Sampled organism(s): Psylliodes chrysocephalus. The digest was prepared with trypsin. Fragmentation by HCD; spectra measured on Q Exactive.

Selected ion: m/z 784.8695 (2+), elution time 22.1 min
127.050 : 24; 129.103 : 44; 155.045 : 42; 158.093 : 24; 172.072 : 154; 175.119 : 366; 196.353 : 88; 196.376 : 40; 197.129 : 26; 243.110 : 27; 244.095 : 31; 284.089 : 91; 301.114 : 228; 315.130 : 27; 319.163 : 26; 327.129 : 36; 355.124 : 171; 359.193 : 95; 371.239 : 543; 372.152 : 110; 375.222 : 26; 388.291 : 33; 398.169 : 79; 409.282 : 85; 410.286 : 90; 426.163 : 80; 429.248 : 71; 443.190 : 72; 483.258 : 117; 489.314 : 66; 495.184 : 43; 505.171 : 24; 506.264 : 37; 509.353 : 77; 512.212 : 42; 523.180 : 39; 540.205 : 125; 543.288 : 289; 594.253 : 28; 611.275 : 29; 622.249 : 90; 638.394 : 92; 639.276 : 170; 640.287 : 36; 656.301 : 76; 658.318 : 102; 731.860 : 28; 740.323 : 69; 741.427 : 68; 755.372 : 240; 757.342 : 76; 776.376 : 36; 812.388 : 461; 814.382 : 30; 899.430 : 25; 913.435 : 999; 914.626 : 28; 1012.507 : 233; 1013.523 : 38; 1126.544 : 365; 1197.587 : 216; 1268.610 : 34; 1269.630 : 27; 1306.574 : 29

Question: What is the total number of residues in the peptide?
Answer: 16 amino acid residues.

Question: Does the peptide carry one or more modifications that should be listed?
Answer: Yes. Reportable: deamidation on N11.

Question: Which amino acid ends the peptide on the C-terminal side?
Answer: Arginine, written R.

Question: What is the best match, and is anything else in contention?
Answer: {"GNEAANVTGPN(deam)GDPVR": "99%"}

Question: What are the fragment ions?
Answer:
  175.119 y1
  371.239 y3
  543.288 y5
  658.318 y6
  755.372 y7
  812.388 y8
  913.435 y9
  1012.507 y10
  1126.544 y11
  1197.587 y12
  1268.610 y13
  172.072 b2
  301.114 b3
  372.152 b4
  443.190 b5
  656.301 b7
  757.342 b8
  814.382 b9
  158.093 y1-NH3
  155.045 b2-NH3
  284.089 b3-NH3
  355.124 b4-NH3
  426.163 b5-NH3
  540.205 b6-NH3
  639.276 b7-NH3
  740.323 b8-NH3
  197.129 int PV
  315.130 int NEA
  327.129 int GPN(deam)G

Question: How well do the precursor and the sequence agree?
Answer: The computed m/z is 784.8686; the error is therefore +1.1 ppm.